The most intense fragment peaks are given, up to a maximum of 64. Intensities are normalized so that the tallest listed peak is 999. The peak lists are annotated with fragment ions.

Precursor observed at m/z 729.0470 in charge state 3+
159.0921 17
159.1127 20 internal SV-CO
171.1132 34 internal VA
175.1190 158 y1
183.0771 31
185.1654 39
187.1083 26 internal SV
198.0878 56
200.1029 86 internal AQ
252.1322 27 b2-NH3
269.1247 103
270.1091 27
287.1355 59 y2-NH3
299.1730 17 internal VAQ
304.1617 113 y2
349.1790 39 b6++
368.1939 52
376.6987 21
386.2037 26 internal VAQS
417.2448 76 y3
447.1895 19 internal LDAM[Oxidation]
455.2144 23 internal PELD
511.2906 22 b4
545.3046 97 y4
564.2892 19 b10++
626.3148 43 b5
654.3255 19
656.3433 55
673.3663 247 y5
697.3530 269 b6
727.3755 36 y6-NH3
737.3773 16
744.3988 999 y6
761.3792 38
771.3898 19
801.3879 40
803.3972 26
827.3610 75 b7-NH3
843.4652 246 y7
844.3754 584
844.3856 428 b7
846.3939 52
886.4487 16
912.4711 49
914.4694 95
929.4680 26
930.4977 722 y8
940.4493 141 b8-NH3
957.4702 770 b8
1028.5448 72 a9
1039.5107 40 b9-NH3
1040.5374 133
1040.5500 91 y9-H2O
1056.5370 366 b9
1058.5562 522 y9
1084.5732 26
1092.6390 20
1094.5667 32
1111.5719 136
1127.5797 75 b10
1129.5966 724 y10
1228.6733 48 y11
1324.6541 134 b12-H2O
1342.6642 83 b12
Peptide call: [Carbamyl]-KPELDAM[Oxidation]LVAQSVAQQLER (confidence 70%); K[Carbamyl]PELDAM[Oxidation]LVAQSVAQQLER (confidence 5%)

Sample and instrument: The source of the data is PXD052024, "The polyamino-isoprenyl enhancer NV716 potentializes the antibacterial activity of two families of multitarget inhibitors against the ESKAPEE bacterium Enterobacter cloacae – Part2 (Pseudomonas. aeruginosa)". The analysed material came from Pseudomonas aeruginosa BWHPSA046. Sample details: strain: PAO1; material: total cell lysate; extract: streptavidin enrichment of desthiobiotin-clicked proteins. Protease used: trypsin. What were the spectra measured on? Q Exactive Plus. Fragments with a clear isotope pattern were recalculated as singly charged ions.